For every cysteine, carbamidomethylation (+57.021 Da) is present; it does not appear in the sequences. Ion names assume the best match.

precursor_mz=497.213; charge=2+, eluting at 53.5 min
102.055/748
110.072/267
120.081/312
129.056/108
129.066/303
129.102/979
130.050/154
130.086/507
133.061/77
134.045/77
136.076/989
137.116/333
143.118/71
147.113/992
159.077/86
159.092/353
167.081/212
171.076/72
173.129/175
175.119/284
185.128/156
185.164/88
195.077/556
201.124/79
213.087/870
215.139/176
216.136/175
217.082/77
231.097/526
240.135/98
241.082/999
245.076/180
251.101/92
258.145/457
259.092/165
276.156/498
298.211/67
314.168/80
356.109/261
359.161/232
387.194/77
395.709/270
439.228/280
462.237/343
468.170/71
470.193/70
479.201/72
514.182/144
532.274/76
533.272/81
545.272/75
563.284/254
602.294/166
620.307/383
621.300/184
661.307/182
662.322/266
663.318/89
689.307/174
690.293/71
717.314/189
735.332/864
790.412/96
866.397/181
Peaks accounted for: y1 +K 147.113, y2 +E 276.156, y3 +W 462.237, y4 +T 563.284, y5 +G 620.307, y6 +N[+0.9840] 735.332, b2 +EE 259.092, y1-H2O 129.102, y1-NH3 130.086, y2-H2O 258.145, y4-H2O 545.272, y5-H2O 602.294, y6-H2O 717.314, y6-H2O^2+ 359.161, b2-H2O 241.082, b3-H2O 356.109, b5-H2O 514.182, a1 102.055, a2 231.097, internal-GT 159.077, internal-EN[+0.9840]-CO 217.082, internal-EN[+0.9840] 245.076, imm(W) 159.092
Top hit: EEN[+0.9840]GTWEK [99%]
Theoretical neutral mass: 992.4087 Da
From protein: Protein SEC13 homolog (SEC13, P55735)
Residues: 88-95
Protein's organism: Homo sapiens
Order not fixed by the main ion series: none

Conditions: Biological source: Homo sapiens. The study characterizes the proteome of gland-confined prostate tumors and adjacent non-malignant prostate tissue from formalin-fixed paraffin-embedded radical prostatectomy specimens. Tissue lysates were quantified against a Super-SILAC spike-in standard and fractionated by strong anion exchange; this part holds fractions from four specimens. Sample conditions: material: prostate tissue (FFPE); method: Super-SILAC spike-in, Q Exactive; extract: whole cell protein extract, FASP, SAX fractionated. Proteolysis: trypsin. The fragmentation method was HCD.